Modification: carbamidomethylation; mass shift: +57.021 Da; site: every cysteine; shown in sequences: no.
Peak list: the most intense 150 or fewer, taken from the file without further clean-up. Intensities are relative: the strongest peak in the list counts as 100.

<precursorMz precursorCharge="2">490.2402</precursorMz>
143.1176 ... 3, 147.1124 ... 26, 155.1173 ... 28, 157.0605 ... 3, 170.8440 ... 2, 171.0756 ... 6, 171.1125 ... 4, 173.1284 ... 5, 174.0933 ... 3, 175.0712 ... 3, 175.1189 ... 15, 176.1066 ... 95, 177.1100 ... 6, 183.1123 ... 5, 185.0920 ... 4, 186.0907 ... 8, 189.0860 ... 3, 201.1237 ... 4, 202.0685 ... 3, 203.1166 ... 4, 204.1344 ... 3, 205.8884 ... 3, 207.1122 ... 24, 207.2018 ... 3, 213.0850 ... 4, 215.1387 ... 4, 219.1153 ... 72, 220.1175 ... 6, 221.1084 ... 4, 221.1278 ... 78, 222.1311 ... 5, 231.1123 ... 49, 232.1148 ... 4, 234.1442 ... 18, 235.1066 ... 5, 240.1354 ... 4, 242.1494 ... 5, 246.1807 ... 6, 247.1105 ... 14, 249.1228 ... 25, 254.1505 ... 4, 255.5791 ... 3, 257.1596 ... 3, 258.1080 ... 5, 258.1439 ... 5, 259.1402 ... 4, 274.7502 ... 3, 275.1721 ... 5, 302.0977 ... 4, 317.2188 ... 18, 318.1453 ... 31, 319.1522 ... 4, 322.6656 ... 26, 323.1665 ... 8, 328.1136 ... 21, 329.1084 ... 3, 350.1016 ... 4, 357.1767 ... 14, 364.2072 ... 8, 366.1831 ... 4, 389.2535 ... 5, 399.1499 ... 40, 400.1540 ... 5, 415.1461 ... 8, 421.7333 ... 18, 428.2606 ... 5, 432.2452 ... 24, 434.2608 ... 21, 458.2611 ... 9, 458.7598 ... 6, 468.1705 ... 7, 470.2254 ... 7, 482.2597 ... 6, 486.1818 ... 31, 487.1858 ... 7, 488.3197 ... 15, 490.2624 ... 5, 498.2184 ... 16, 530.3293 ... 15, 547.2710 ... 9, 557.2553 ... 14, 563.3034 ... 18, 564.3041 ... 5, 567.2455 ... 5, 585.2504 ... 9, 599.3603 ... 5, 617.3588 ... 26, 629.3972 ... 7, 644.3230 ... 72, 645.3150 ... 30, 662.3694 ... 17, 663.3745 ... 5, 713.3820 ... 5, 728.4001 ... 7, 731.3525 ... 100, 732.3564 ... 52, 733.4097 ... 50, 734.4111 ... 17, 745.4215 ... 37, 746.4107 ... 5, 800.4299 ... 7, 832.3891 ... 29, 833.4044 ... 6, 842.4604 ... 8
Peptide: FTSPDDAVK 99%
Mods: none; Elemental formula: C43H66N10O16; Precursor mass error: +0.0 ppm; Share of listed intensity explained: 42%; Cleavages seen: 7 of 8; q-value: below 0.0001; Protein's organism: Bdellovibrio bacteriovorus; Observed mass: 978.466 Da; Residues whose order the peaks leave open: F1-T2
What each peak is: 147.1124 is y1; 221.1278 is a2; 222.1311 is a2+i; 231.1123 is b2-H2O; 232.1148 is b2-H2O+i; 246.1807 is y2; 249.1228 is b2; 302.0977 is int. DDA; 317.2188 is y3; 318.1453 is b3-H2O; 319.1522 is b3-H2O+i; 322.6656 is y6^2; 323.1665 is y6^2+i; 328.1136 is int. PDD; 357.1767 is y7-H2O^2; 366.1831 is y7^2; 399.1499 is int. PDDA; 400.1540 is int. PDDA+i; 415.1461 is int. SPDD; 432.2452 is y4; 498.2184 is int. PDDAV; 547.2710 is y5; 644.3230 is y6; 731.3525 is y7; 732.3564 is y7+i

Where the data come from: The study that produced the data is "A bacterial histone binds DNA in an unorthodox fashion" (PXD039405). Sample details: organism: Bdellovibrio bacteriovorus; material: cells; extract: whole cell extract; method: Q Exactive, HCD, 120 min gradient. The digest was prepared with trypsin. Ion dissociation was performed by HCD.